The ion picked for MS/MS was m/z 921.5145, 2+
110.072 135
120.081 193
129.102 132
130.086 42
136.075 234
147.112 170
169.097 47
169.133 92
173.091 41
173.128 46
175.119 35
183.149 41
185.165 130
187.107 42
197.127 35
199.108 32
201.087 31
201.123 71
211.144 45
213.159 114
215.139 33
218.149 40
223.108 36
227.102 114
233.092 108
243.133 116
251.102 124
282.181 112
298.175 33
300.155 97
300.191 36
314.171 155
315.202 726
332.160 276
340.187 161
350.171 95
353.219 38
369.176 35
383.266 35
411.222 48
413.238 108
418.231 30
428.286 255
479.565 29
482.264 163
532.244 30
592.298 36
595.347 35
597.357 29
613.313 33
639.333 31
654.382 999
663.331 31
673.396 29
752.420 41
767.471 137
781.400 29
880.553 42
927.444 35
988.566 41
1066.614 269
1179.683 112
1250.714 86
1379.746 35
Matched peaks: 129.102 [y1-H2O+]; 130.086 [y1-NH3+]; 136.075 [Imm-Y]; 147.112 [y1+]; 169.097 [int(PA)]; 173.091 [int(EA-CO)]; 183.149 [int(IP-CO)]; 185.165 [int(VL-CO)]; 187.107 [int(SV)]; 199.108 [int(PE-CO)]; 201.087 [int(EA)]; 201.123 [y2-NH3+]; 211.144 [int(IP)]; 213.159 [int(VL)]; 215.139 [int(LE-CO)]; 218.149 [y2+]; 223.108 [a2+]; 227.102 [int(PE)]; 233.092 [b2-H2O+]; 243.133 [int(LE)]; 251.102 [b2+]; 282.181 [int(LPA)]; 298.175 [y3-NH3+]; 300.155 [int(LGE)]; 300.191 [int(SVL)]; 314.171 [int(LEA)]; 315.202 [y3+]; 332.160 [b3-H2O+]; 340.187 [int(IPE)]; 350.171 [b3+]; 411.222 [int(ELPA)]; 413.238 [int(VLEA)]; 428.286 [y4+]; 592.298 [b5+]; 654.382 [y6+]; 663.331 [b6+]; 767.471 [y7+]; 880.553 [y8+]; 1066.614 [y10+]
Leading candidate: YSVLEALGELIPELPAK
Confidence: 0.99
Calculated monoisotopic mass: 1841.0186 Da | Error: -2.3 ppm | Intensity explained: 79% | Backbone bonds with an ion: 12 of 16 | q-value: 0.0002 | From protein: RE32990p (Rbf2, Q9VF04) | Neutral mass: 1841.014 Da

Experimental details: Taxon: Drosophila melanogaster. Digestion was done with trypsin. Tandem mass spectra were obtained on Q Exactive by means of HCD fragmentation.